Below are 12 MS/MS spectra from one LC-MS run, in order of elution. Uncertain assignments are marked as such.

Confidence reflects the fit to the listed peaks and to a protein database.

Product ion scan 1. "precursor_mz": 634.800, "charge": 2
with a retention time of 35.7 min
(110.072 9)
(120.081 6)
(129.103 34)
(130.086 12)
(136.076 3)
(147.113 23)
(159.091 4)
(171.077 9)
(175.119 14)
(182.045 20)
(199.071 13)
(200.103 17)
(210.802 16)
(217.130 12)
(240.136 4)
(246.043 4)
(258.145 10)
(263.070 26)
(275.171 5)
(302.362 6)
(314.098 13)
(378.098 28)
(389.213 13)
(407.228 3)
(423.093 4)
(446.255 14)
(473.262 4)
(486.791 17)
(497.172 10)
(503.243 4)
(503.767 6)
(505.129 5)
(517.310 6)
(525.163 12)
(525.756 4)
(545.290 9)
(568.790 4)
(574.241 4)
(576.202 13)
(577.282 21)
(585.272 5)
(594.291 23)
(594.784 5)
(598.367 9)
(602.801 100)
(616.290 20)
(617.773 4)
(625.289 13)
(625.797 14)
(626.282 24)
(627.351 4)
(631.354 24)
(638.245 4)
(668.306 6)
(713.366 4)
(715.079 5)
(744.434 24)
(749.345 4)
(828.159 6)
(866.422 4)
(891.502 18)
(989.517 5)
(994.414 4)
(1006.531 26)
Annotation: {"y1": 147.113, "y2": 275.171, "y3": 389.213, "y4": 517.310, "y5": 631.354, "y6": 744.434, "y7": 891.502, "y7 2+": 446.255, "y8": 1006.531, "y8 2+": 503.767, "y9 2+": 577.282, "b2": 263.070, "b3": 378.098, "b4": 525.163, "b5": 638.245, "b8": 994.414, "y1-H2O": 129.103, "y1-NH3": 130.086, "y2-NH3": 258.145, "y8-NH3": 989.517, "y9-CH4SO 2+": 545.290, "b2-CH4SO": 199.071, "b3-CH4SO": 314.098, "a4": 497.172, "parent-CH4SO 2+": 602.801, "parent-H2O 2+": 625.797, "parent-NH3 2+": 626.282, "imm F": 120.081}
Best match: DM[Oxidation]DFLNKNQK
ID confidence: confident, 99%
Modified residues: oxidation on M2 | Chemical formula: C53H85N15O19S | Precursor neutral mass: 1267.585 Da

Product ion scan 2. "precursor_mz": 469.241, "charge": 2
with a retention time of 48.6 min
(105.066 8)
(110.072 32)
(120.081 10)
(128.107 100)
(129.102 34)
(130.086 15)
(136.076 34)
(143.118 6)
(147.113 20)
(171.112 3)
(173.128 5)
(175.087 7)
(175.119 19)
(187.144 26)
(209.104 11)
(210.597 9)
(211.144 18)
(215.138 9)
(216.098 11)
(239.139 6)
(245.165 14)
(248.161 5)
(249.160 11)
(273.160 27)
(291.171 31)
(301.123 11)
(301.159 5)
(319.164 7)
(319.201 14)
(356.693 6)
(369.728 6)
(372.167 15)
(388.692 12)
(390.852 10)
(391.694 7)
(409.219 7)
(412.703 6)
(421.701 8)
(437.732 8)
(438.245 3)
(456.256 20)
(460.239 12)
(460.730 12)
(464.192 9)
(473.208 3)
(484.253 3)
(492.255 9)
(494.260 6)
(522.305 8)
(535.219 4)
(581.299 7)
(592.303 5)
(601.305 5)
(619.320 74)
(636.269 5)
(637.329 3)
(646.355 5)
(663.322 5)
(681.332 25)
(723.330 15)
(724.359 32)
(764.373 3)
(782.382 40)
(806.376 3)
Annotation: {"y1": 147.113, "y2": 248.161, "y3": 319.201, "y4": 456.256, "y5": 619.320, "y6": 782.382, "y6 2+": 391.694, "b2": 319.164, "y1-H2O": 129.102, "y1-NH3": 130.086, "y4-H2O": 438.245, "y5-H2O": 601.305, "y6-H2O": 764.373, "b2-H2O": 301.159, "a1": 128.107, "a2": 291.171, "parent-H2O 2+": 460.239, "parent-NH3 2+": 460.730, "int. HA": 209.104, "int. YHA": 372.167, "int. YYH": 464.192, "imm H": 110.072, "imm Y": 136.076}
Best match: [Acetyl]-LYYHATK
ID confidence: confident, 99%
Modified residues: acetylation on the N-terminus | Chemical formula: C45H64N10O12 | Precursor neutral mass: 936.467 Da

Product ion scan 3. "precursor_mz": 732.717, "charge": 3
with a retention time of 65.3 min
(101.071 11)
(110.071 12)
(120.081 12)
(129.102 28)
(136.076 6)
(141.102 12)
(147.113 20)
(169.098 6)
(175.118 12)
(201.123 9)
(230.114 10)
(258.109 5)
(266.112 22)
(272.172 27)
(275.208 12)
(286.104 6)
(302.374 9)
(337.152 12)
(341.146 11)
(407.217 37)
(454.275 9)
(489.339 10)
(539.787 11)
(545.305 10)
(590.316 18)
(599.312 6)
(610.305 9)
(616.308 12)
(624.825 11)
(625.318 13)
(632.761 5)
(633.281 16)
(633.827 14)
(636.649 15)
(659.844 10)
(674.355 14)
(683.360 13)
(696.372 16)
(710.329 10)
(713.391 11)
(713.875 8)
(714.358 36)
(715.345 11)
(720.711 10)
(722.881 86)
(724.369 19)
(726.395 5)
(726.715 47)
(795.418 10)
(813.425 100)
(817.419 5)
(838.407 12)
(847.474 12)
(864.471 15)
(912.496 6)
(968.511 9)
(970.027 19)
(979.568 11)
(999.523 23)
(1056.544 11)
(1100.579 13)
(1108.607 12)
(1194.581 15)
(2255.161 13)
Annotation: {"y1": 147.113, "y4": 454.275, "y7": 813.425, "y7 2+": 407.217, "y8": 912.496, "y9": 999.523, "y10": 1100.579, "y18 2+": 970.027, "b2": 258.109, "b6": 713.391, "b9": 968.511, "b11 2+": 599.312, "y1-H2O": 129.102, "y7-H2O": 795.418, "b6-NH3": 696.372, "b8-NH3": 864.471, "b10-H2O 2+": 539.787, "b11-H2O 2+": 590.316, "b12-H2O 2+": 633.827, "b13-H2O 2+": 683.360, "a1": 101.071, "a2": 230.114, "parent-H2O 3+": 726.715, "int. PA-CO": 141.102, "int. PA": 169.098, "imm H": 110.071, "imm F": 120.081}
Best match: QEVSRIPASQTSVPFDHLGK
ID confidence: probable, 90%
Modified residues: none | Chemical formula: C96H154N28O31 | Precursor neutral mass: 2195.129 Da

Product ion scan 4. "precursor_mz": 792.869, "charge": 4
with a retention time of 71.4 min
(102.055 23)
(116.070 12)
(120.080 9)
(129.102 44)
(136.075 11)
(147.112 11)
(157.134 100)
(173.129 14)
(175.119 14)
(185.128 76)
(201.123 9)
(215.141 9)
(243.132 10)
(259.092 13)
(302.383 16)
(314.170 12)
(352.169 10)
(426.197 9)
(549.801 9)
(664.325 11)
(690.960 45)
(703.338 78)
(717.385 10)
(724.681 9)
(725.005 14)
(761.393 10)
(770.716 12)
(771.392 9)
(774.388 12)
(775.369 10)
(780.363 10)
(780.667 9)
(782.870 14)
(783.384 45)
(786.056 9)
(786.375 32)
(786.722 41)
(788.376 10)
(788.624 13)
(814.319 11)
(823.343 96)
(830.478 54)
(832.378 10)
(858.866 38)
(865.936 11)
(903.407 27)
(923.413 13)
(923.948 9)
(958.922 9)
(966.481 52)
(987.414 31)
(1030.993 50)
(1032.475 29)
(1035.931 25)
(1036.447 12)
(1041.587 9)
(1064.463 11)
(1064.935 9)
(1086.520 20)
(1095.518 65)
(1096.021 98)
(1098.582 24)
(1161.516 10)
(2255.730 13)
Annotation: {"y1": 175.119, "y5": 703.338, "y5 2+": 352.169, "y6": 832.378, "y7": 903.407, "y8": 1032.475, "y9": 1161.516, "y13 2+": 823.343, "y14 2+": 858.866, "y17 2+": 987.414, "y18 2+": 1035.931, "y18 3+": 690.960, "y19 2+": 1064.463, "b7": 830.478, "b9": 1041.587, "b10": 1098.582, "b10 2+": 549.801, "y3-NH3": 426.197, "parent-H2O 4+": 788.376, "parent-NH3 4+": 788.624, "imm E": 102.055, "imm F": 120.080, "imm Y": 136.075}
Best match: KILFQEAPNGPGAEAPEEEEEAEPYMHR
ID confidence: probable, 90%
Modified residues: none | Chemical formula: C138H206N36O48S | Precursor neutral mass: 3167.447 Da

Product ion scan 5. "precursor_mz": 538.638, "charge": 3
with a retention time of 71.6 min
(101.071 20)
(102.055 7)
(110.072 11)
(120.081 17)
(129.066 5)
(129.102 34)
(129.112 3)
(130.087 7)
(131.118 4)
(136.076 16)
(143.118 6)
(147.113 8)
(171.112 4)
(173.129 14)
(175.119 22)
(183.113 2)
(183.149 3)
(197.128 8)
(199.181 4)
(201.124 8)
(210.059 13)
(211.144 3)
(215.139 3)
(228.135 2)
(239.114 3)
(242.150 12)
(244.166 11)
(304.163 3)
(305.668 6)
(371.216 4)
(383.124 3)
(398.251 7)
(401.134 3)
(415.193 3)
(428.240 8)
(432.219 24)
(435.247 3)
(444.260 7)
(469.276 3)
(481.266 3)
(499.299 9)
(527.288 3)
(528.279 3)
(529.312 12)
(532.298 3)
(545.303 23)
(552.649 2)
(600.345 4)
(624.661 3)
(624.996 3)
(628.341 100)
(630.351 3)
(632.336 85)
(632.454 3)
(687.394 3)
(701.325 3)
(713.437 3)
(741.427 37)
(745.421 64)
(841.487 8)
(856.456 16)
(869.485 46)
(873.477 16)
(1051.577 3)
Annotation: {"y1": 175.119, "y2": 304.163, "y3": 432.219, "y4": 545.303, "y5": 632.336, "y6": 745.421, "y7": 873.477, "b3": 398.251, "b4": 499.299, "b5": 628.341, "b6": 741.427, "b6 2+": 371.216, "b7": 869.485, "b7 2+": 435.247, "y3-NH3": 415.193, "y4-NH3": 528.279, "y7-NH3": 856.456, "y7-H2O 2+": 428.240, "b5-H2O 2+": 305.668, "a1": 129.112, "a5": 600.345, "a7": 841.487, "int. LS-CO": 173.129, "int. LS-H2O": 183.113, "int. LT-H2O": 197.128, "int. LS": 201.124, "int. LT": 215.139, "int. QL": 242.150, "imm Q": 101.071, "imm E": 102.055}
Best match: RQLTELQLSLQER
ID confidence: confident, 99%
Modified residues: none | Chemical formula: C68H120N22O23 | Precursor neutral mass: 1612.892 Da

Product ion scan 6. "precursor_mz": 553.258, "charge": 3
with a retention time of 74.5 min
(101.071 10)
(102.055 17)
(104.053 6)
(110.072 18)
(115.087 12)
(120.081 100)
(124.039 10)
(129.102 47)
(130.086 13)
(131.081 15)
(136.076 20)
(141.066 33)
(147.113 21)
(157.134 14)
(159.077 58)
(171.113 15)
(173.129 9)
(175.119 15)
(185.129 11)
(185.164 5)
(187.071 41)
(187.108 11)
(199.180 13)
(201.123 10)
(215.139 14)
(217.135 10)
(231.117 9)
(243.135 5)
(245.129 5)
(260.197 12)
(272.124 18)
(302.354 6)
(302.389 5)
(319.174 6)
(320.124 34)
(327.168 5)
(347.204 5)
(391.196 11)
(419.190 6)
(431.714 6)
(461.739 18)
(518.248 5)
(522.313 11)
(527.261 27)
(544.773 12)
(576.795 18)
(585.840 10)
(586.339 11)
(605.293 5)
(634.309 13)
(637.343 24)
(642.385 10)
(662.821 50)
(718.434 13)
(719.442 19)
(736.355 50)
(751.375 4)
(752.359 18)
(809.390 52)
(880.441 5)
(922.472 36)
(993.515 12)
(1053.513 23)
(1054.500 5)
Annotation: {"y1": 147.113, "y2 2+": 131.081, "y5": 637.343, "y5 2+": 319.174, "y7": 809.390, "y8": 922.472, "y8 2+": 461.739, "y9": 1053.513, "y9 2+": 527.261, "y10 2+": 576.795, "y11 2+": 634.309, "y12 2+": 662.821, "y13 2+": 736.355, "b2": 187.071, "y1-H2O": 129.102, "y1-NH3": 130.086, "a2": 159.077, "int. LG": 171.113, "int. VM": 231.117, "int. GDV": 272.124, "int. FGD": 320.124, "int. FGDV": 419.190, "imm E": 102.055, "imm M": 104.053, "imm F": 120.081, "imm Y": 136.076}
Best match: GEFGDVMLGDYRGNK
ID confidence: confident, 99%
Modified residues: none | Chemical formula: C71H108N20O24S | Precursor neutral mass: 1656.752 Da

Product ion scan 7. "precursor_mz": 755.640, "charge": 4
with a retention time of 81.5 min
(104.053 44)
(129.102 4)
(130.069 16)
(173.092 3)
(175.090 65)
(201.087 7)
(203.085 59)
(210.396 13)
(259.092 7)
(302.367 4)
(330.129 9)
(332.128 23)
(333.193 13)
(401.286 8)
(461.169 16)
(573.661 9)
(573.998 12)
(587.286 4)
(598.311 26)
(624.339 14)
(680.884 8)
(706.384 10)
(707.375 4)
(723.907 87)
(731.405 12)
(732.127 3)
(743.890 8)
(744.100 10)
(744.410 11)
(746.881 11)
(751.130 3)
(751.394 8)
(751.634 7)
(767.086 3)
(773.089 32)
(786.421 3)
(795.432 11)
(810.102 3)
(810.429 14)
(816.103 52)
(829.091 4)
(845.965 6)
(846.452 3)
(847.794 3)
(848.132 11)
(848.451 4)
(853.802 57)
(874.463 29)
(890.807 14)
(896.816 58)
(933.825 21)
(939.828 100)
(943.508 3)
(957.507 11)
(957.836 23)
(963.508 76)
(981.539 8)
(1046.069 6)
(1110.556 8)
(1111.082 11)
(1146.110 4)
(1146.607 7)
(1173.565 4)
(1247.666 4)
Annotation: {"y2": 333.193, "y4": 598.311, "y10": 1247.666, "y10 2+": 624.339, "y11 2+": 680.884, "y12 2+": 731.405, "y13 2+": 795.432, "y14 2+": 845.965, "y15 2+": 874.463, "y18 3+": 706.384, "y20 3+": 773.089, "y21 3+": 816.103, "y22 3+": 853.802, "y23 3+": 896.816, "y24 3+": 939.828, "y25 3+": 963.508, "b2": 203.085, "b3": 332.128, "b4": 461.169, "b10": 1173.565, "b10 2+": 587.286, "y1-H2O": 129.102, "y13-H2O 2+": 786.421, "a2": 175.090, "parent-H2O 4+": 751.130, "parent-NH3 4+": 751.394, "int. AE-CO": 173.092, "int. AE": 201.087, "int. EE": 259.092, "int. AEE": 330.129, "imm M": 104.053}
Best match: MAEELESLRNVGTQTLPARPLDHQWK
ID confidence: confident, 99%
Modified residues: none | Chemical formula: C131H211N39O41S | Precursor neutral mass: 3018.531 Da

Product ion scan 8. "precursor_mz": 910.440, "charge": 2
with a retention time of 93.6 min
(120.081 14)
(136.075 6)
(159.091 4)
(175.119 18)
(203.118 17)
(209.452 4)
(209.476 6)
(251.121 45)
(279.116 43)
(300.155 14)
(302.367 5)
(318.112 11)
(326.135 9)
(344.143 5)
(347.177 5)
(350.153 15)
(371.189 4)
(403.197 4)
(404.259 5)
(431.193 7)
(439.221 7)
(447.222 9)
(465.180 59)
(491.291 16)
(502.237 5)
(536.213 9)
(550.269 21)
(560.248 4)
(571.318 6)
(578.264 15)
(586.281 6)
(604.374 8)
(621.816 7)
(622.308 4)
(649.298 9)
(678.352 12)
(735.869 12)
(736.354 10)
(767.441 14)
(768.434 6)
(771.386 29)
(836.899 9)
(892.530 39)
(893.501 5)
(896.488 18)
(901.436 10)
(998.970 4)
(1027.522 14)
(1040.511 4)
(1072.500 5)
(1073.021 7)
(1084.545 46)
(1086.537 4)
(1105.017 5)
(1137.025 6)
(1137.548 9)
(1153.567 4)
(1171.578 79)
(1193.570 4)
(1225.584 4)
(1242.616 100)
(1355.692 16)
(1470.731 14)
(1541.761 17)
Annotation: {"y1": 175.119, "y3": 404.259, "y4": 491.291, "y5": 604.374, "y6": 767.441, "y7": 896.488, "y8": 1027.522, "y9": 1084.545, "y10": 1171.578, "y11": 1242.616, "y11 2+": 621.816, "y12": 1355.692, "y12 2+": 678.352, "y13": 1470.731, "y13 2+": 735.869, "y14": 1541.761, "y14 2+": 771.386, "y15 2+": 836.899, "b2": 279.116, "b3": 350.153, "b4": 465.180, "b5": 578.264, "b6": 649.298, "y10-H2O": 1153.567, "y11-NH3": 1225.584, "b5-H2O": 560.248, "a2": 251.121, "a5": 550.269, "parent-H2O 2+": 901.436, "int. ADI": 300.155, "int. MAD": 318.112, "int. ADIA": 371.189, "int. MADI": 431.193, "imm F": 120.081, "imm Y": 136.075}
Best match: FMADIASGMEYLSTKR
ID confidence: confident, 99%
Modified residues: none | Chemical formula: C79H126N20O25S2 | Precursor neutral mass: 1818.865 Da

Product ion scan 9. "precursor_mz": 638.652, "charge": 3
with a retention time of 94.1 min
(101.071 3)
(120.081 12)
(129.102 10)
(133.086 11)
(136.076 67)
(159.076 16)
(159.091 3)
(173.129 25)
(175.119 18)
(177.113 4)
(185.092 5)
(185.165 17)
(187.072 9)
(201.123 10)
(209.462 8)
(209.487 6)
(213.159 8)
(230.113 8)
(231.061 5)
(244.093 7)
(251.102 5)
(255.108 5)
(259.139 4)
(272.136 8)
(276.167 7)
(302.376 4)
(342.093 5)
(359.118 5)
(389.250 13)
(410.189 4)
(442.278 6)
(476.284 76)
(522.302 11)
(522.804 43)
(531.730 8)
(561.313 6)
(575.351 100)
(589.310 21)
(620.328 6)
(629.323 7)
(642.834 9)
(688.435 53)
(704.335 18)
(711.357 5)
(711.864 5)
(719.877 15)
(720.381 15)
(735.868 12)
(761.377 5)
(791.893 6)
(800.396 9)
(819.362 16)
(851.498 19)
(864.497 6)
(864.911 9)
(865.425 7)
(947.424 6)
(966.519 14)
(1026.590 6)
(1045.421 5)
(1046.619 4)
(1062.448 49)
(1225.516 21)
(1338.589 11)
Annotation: {"y1": 175.119, "y2": 276.167, "y3": 389.250, "y4": 476.284, "y5": 575.351, "y6": 688.435, "y7": 851.498, "y8": 966.519, "b2": 272.136, "b5": 589.310, "b6": 704.335, "b7": 819.362, "b7 2+": 410.189, "b8": 947.424, "b9": 1062.448, "b9 2+": 531.730, "b10": 1225.516, "b11": 1338.589, "y2-NH3": 259.139, "b2-NH3": 255.108, "b9-NH3": 1045.421, "a5": 561.313, "int. SL-CO": 173.129, "int. LV-CO": 185.165, "int. SL": 201.123, "int. LV": 213.159, "int. DD": 231.061, "int. DQ": 244.093, "int. DDQ": 359.118, "imm Q": 101.071, "imm F": 120.081, "imm Y": 136.076}
Best match: DRFGIDDQDYLVSLTR picked at isotope +1
ID confidence: probable, 90%
Modified residues: none | Chemical formula: C83H129N23O29 | Precursor neutral mass: 1912.934 Da (M+1 peak)

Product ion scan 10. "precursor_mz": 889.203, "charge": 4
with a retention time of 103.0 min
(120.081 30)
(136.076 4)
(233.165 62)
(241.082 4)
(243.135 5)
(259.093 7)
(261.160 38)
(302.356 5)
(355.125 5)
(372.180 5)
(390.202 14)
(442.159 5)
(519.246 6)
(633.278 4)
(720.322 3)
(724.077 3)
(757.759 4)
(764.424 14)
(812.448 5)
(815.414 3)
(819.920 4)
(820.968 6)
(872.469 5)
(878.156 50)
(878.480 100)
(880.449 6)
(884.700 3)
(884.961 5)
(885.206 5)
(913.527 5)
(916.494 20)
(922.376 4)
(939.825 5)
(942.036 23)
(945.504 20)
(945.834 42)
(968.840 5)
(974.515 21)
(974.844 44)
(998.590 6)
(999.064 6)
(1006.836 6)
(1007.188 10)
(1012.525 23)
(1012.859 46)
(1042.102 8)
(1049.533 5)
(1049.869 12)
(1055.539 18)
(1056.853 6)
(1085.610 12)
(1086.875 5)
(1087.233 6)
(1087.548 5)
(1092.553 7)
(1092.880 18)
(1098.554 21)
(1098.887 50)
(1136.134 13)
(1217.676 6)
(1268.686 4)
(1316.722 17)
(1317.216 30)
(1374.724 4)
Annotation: {"y13 2+": 764.424, "y14 2+": 820.968, "y16 2+": 913.527, "y17 2+": 942.036, "y18 2+": 998.590, "y19 2+": 1042.102, "y20 2+": 1085.610, "y20 3+": 724.077, "y21 2+": 1136.134, "y21 3+": 757.759, "y22 2+": 1217.676, "y24 2+": 1316.722, "y24 3+": 878.156, "y25 3+": 916.494, "y26 3+": 945.504, "y27 3+": 974.515, "y28 3+": 1012.525, "y29 3+": 1055.539, "y30 3+": 1098.554, "b2": 261.160, "b3": 390.202, "b4": 519.246, "b6": 720.322, "b8": 922.376, "y14-NH3 2+": 812.448, "a2": 233.165, "parent-H2O 4+": 884.700, "int. EE-H2O": 241.082, "int. LE": 243.135, "int. EE": 259.093, "int. LEE": 372.180, "imm F": 120.081, "imm Y": 136.076, "y26 3+ M+1": 945.834, "y27 3+ M+1": 974.844, "y28 3+ M+1": 1012.859, "y30 3+ M+1": 1098.887, "y24 2+ M+1": 1317.216}
Best match: FLEENSSDPTYTSSLGGKIPIRWTAPEAIAFR
ID confidence: confident, 99%
Modified residues: none | Chemical formula: C161H245N41O50 | Precursor neutral mass: 3552.783 Da

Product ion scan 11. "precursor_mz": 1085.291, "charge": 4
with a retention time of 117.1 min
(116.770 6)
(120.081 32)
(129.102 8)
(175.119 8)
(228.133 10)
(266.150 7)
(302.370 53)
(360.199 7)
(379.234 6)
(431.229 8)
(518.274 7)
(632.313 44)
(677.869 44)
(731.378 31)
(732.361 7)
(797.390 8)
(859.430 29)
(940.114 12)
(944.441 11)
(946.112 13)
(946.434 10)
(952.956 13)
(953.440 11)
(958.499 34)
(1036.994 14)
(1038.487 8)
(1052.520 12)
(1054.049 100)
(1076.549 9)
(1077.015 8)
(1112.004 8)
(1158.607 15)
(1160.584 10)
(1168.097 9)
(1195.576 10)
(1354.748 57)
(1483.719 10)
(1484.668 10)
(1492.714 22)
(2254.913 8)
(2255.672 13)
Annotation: {"y1": 175.119, "y3": 360.199, "y4": 431.229, "y5": 518.274, "y6": 632.313, "y7": 731.378, "y8": 859.430, "y9": 958.499, "y11": 1158.607, "y13": 1354.748, "y13 2+": 677.869, "b16 2+": 952.956, "b18 2+": 1036.994, "b21 2+": 1195.576, "b21 3+": 797.390, "b26 3+": 946.112, "b16-NH3 2+": 944.441, "b27-NH3 2+": 1483.719, "int. VQ": 228.133, "imm F": 120.081}
Best match: QYTLEEFLDKNDHSLAPAVFAASSNSFPVSIVQVNSAGQR picked at isotope +1
ID confidence: likely, 75%
Close rivals: QYTLEEFLDKNDHSLAPAVFAASSN[Deamidated]SFPVSIVQVNSAGQR, unlikely, 15%
Either deamidation, or the instrument picked a heavier isotope.
Precursor neutral mass: 4337.135 Da (M+1 peak)

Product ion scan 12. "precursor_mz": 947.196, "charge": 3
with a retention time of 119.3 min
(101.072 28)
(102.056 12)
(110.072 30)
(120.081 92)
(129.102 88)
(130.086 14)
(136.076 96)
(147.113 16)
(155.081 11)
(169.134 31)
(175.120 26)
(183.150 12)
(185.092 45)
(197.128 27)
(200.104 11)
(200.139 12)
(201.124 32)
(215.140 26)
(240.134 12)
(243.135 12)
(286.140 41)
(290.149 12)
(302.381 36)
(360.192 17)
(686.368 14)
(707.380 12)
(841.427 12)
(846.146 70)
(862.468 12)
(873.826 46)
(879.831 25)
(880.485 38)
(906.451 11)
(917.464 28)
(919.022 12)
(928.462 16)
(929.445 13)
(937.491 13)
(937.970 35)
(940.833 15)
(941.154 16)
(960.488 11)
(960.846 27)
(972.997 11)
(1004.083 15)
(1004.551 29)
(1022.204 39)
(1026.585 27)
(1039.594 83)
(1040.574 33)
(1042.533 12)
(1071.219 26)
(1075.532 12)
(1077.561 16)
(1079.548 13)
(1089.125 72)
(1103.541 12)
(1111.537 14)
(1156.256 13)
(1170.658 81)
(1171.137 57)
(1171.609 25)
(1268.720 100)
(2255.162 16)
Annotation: {"y1": 147.113, "y6": 686.368, "y16 2+": 919.022, "y18 2+": 1004.083, "y19 2+": 1039.594, "y20 2+": 1089.125, "y21 2+": 1170.658, "y23 2+": 1268.720, "y23 3+": 846.146, "y24 3+": 879.831, "y1-H2O": 129.102, "y1-NH3": 130.086, "b2-H2O": 185.092, "b3-H2O": 286.140, "int. PVY": 360.192, "imm Q": 101.072, "imm E": 102.056, "imm H": 110.072, "imm F": 120.081, "imm Y": 136.076}
Best match: TTTPVYVALGIFVQHRVSALPVVDEK
ID confidence: probable, 90%
Modified residues: none | Chemical formula: C131H211N33O37 | Precursor neutral mass: 2838.566 Da

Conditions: Source organism: Homo sapiens. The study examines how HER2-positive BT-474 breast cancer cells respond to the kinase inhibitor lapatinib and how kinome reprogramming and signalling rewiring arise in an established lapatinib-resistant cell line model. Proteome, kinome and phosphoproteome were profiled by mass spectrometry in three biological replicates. BT-474 cell lysates digested; full proteome fractionated by hydrophilic strong anion exchange (24 fractions) and phosphopeptides enriched and fractionated (4 fractions); LC-MS/MS on a Q Exactive. Sample details: material: cultured breast cancer cells. The digesting enzyme was trypsin. Fragmented using HCD.